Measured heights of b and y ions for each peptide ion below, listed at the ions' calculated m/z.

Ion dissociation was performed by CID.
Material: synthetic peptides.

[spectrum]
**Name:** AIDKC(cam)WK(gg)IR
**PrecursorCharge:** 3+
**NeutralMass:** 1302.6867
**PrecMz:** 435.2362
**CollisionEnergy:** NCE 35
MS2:
175.119|20 (y1)
185.128|70 (b2)
288.203|60 (y2)
428.250|40 (b4)
502.777|60 (y6^2+)
508.753|30 (b7^2+)
530.341|30 (y3)
560.290|999 (y7^2+)
588.281|10 (b5)
616.832|40 (y8^2+)

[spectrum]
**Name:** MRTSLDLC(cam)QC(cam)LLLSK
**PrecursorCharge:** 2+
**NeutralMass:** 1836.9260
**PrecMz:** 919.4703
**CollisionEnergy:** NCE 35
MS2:
288.149|27 (b2)
347.229|200 (y3)
389.197|67 (b3)
431.247|67 (y7^2+)
460.313|213 (y4)
476.229|67 (b4)
489.231|27 (b8^2+)
511.262|13 (y8^2+)
553.260|27 (b9^2+)
567.804|27 (y9^2+)
573.397|107 (y5)
589.313|107 (b5)
625.318|120 (y10^2+)
633.275|160 (b10^2+)
689.817|146 (b11^2+)
704.340|999 (b6)
725.376|53 (y12^2+)
733.428|173 (y6)
746.359|146 (b12^2+)
802.901|107 (b13^2+)
817.424|226 (b7)
846.418|80 (b14^2+)
853.950|146 (y14^2+)
861.486|160 (y7)
977.454|146 (b8)
1021.517|120 (y8)
1105.513|160 (b9)
1134.601|879 (y9)
1249.628|133 (y10)
1265.544|80 (b10)
1362.712|120 (y11)
1378.628|280 (b11)
1449.744|40 (y12)
1491.712|559 (b12)
1550.792|67 (y13)
1604.796|493 (b13)
1691.828|107 (b14)

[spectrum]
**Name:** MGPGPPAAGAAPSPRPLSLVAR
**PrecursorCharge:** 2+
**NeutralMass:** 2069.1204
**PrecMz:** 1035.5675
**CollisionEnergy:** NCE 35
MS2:
345.224|29 (y3)
440.196|59 (b5)
458.309|44 (y4)
537.249|44 (b6)
545.341|73 (y5)
596.862|88 (y11^2+)
608.286|88 (b7)
632.380|118 (y12^2+)
658.425|59 (y6)
667.899|103 (y13^2+)
679.323|132 (b8)
696.410|147 (y14^2+)
706.859|29 (b16^2+)
731.928|191 (y15^2+)
736.345|59 (b9)
755.477|735 (y7)
763.401|44 (b17^2+)
767.447|29 (y16^2+)
806.917|15 (b18^2+)
807.382|132 (b10)
815.973|73 (y17^2+)
863.459|73 (b19^2+)
864.499|779 (y18^2+)
878.419|250 (b11)
893.010|162 (y19^2+)
911.578|220 (y8)
912.993|59 (b20^2+)
941.536|999 (y20^2+)
948.512|191 (b21^2+)
970.047|294 (y21^2+)
975.472|29 (b12)
1008.631|220 (y9)
1062.504|44 (b13)
1159.556|29 (b14)
1192.716|250 (y11)
1263.753|73 (y12)
1315.658|411 (b15)
1334.790|44 (y13)
1391.812|59 (y14)
1462.849|29 (y15)
1525.794|59 (b17)
1612.826|29 (b18)
1630.939|44 (y17)
1725.911|88 (b19)
1727.991|29 (y18)
1785.013|29 (y19)
1824.979|59 (b20)
1896.016|514 (b21)

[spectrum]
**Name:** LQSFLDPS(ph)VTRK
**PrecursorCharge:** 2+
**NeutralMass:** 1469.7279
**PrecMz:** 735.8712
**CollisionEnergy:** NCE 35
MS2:
242.150|30 (b2)
303.214|10 (y2)
329.182|40 (b3)
384.194|10 (y6^2+)
404.262|50 (y3)
476.250|50 (b4)
498.250|160 (y8^2+)
503.330|40 (y4)
571.784|100 (y9^2+)
589.334|90 (b5)
615.300|150 (y10^2+)
662.818|90 (b11^2+)
670.328|300 (y5)
679.329|110 (y11^2+)
704.361|999 (b6)
767.381|799 (y6)
801.414|20 (b7)
882.408|80 (y7)
968.412|10 (b8)
995.492|60 (y8)
1067.481|10 (b9)
1142.561|30 (y9)
1229.593|60 (y10)
1324.630|30 (b11)